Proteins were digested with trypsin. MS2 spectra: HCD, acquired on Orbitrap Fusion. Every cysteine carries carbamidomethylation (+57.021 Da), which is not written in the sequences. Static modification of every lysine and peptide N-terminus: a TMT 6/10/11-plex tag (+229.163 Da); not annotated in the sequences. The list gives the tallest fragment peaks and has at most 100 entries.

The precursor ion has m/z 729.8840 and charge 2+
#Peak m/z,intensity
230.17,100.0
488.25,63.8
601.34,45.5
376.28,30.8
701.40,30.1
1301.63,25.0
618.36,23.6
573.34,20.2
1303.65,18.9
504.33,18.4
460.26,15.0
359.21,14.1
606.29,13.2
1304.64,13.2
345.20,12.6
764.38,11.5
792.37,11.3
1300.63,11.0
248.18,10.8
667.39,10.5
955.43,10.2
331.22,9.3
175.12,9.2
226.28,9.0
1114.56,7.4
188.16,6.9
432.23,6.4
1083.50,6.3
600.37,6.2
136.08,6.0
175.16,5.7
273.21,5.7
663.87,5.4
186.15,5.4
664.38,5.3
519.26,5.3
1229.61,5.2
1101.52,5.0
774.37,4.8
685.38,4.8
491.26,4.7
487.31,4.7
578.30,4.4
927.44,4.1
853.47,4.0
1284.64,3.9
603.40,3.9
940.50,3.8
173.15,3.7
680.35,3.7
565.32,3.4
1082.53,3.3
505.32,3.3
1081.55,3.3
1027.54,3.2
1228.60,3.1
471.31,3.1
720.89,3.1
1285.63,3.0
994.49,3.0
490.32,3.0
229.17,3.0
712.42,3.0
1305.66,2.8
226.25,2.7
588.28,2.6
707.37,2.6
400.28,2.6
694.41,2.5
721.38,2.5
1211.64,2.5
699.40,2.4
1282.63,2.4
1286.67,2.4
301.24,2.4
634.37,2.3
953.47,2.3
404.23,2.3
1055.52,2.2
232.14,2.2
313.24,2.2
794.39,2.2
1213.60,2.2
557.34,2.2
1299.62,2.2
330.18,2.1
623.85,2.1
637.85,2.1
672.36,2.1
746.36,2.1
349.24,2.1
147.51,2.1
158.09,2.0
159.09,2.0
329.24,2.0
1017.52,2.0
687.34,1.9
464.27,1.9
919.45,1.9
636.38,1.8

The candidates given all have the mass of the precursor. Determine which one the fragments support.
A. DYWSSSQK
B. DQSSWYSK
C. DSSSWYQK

C
The b and y ion matches total 6 for A, 4 for B and 14 for C.

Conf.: very strong
Peak assignments: intact tag at 230.17, y1 at 376.28, y2 at 504.33, b4 at 606.29, b1 at 345.20, a5 at 764.38, b5 at 792.37, y3 at 667.39, b6 at 955.43, y7 at 1114.56, b2 at 432.23, b7 at 1083.50, Y immonium at 136.08, b3 at 519.26, b5-H2O at 774.37, a3 at 491.26, y2-NH3 at 487.31, a4 at 578.30, a6 at 927.44, y4 at 853.47, y5 at 940.50, y6 at 1027.54, precursor-H2O(2+) at 720.89, b4-H2O at 588.28, precursor-NH3(2+) at 721.38, a2 at 404.23, W immonium at 159.09